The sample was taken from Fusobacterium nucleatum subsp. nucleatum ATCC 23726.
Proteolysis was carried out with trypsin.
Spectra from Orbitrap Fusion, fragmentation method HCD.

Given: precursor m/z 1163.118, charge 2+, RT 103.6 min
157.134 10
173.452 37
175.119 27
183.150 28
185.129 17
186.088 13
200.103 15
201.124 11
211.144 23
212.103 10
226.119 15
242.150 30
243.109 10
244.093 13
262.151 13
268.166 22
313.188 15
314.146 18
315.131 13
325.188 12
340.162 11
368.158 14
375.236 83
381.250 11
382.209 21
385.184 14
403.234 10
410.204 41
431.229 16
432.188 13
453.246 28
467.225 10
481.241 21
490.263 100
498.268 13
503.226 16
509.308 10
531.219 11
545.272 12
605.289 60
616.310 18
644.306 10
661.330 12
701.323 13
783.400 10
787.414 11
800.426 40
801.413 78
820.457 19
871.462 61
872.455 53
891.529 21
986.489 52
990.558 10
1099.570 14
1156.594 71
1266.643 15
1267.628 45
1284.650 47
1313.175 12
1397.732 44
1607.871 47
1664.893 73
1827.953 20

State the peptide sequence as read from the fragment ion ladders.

Precursor at m/z 1163.118 and 2+, hence neutral mass 2324.221 Da.

Reading from the C-terminal end, the y series starts at water plus a proton (19.018):
y1 175.119: +156.101 = R
y2 262.151: +87.032 = S
y3 375.236: +113.085 = L/I
y4 490.263: +115.027 = D
y5 605.289: +115.026 = possibly D
y7 801.413: +196.124 = tentatively P + V, order unknown
y8 872.455: +71.042 = A
y9 986.489: +114.034 = N
y10 1099.570: +113.081 = L/I
y11 1156.594: +57.024 = G
y12 1284.650: +128.056 = Q
y13 1397.732: +113.082 = L/I
y15 1607.871: +210.139 = tentatively L/I + P, order unknown
y16 1664.893: +57.022 = G
y17 1827.953: +163.060 = Y
Difference between MH+ and the last y ion: 497.28 = unidentified residues

b ions, from the N-terminus, starting at a proton (1.007):
b2 185.129: +184.122 = tentatively A + L/I, order unknown
b3 242.150: +57.021 = G
b4 313.188: +71.038 = A
b6 498.268: +185.080 = tentatively A + N, or G + Q, order unknown
b7 661.330: +163.062 = Y

Combined: [184.122 Da]GA[185.080 Da]YG[210.139 Da]LQGLNA[196.124 Da][115.026 Da]DLSR. These steps give only the mass of each gap. Each L may be isoleucine.

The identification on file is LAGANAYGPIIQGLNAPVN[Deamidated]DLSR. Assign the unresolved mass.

Gap 184.122 -> LA (184.121)
Gap 185.080 -> NA (185.080)
Gap 210.139 -> PI (210.137)
Gap 196.124 -> PV (196.121)
Gap 115.026 -> N[Deamidated] (115.027)
The peptide's calculated mass is 2324.212 Da.

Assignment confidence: high
Other possibilities: LAGANAYGPIIQGLN[Deamidated]APVNDLSR (very low)
What each peak is (top candidate): 490.26 = y4, 375.24 = y3, 801.41 = y7, 1664.89 = y16, 1156.59 = y11, 605.29 = y5, 872.46 = y8, 986.49 = y9, 1284.65 = y12, 1607.87 = y15, 1267.63 = y12-NH3, 1397.73 = y13, 410.20 = b5-NH3, 242.15 = b3, 183.15 = internal PI-CO, 175.12 = y1, 211.14 = internal PI, 268.17 = internal GPI, 481.24 = b6-NH3, 382.21 = internal NAPV, 1827.95 = y17, 314.15 = internal AGAN, 185.13 = b2, 431.23 = internal YGPI, 313.19 = b4, 200.10 = internal AGA, 1266.64 = y12-H2O, 1099.57 = y10, 262.15 = y2, 186.09 = internal AN, 701.32 = b8-NH3, 498.27 = b6, 661.33 = b7, 381.25 = internal GPII, 201.12 = internal LS, 243.11 = internal GAN, 644.31 = b7-NH3, 783.40 = y7-H2O, 157.13 = a2, 509.31 = internal PIIQG